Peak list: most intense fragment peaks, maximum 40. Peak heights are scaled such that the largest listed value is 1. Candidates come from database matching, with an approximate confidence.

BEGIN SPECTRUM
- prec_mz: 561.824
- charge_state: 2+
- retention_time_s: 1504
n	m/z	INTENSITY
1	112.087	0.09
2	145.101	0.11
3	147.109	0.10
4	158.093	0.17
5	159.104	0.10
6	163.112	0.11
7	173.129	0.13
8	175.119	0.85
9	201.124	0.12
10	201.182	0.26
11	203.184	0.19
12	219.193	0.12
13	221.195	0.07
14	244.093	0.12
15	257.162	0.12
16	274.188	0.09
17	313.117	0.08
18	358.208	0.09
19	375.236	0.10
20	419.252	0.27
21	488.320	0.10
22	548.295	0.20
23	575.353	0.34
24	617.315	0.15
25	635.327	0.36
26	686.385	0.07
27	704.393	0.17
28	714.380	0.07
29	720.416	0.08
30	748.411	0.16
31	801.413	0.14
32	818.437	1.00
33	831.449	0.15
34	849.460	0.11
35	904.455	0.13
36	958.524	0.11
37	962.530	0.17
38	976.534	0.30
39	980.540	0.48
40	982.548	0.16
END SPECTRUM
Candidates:
* (itraq8)-NESLTVR	secure, 99%
Mods: an iTRAQ 8-plex tag on the N-terminus
Calculated monoisotopic mass: 1121.6347 Da
Share of listed intensity explained: 51%
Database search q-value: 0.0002
Precursor neutral mass: 1121.633 Da
Stretches of unproven order: none
Ion assignments: Imm-R-NH3 at 112.087 | y1-NH3 at 158.093 | int(SL-CO) at 173.129 | y1 at 175.119 | int(SL) at 201.124 | y2-NH3 at 257.162 | y2 at 274.188 | y3-NH3 at 358.208 | y3 at 375.236 | b1 at 419.252 | y4 at 488.320 | b2 at 548.295 | y5 at 575.353 | b3-H2O at 617.315 | b3 at 635.327 | y6-H2O at 686.385 | y6 at 704.393 | a4 at 720.416 | b4 at 748.411 | b5-H2O at 831.449 | b5 at 849.460

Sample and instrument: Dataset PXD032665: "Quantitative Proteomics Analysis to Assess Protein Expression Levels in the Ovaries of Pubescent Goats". The sample was sourced from Capra hircus. Experimental condition: strain: Anhui white goat; material: ovary; itraq mix: prepubertal and pubertal ovaries. Digestion protease: trypsin. MS instrument: Q Exactive HF.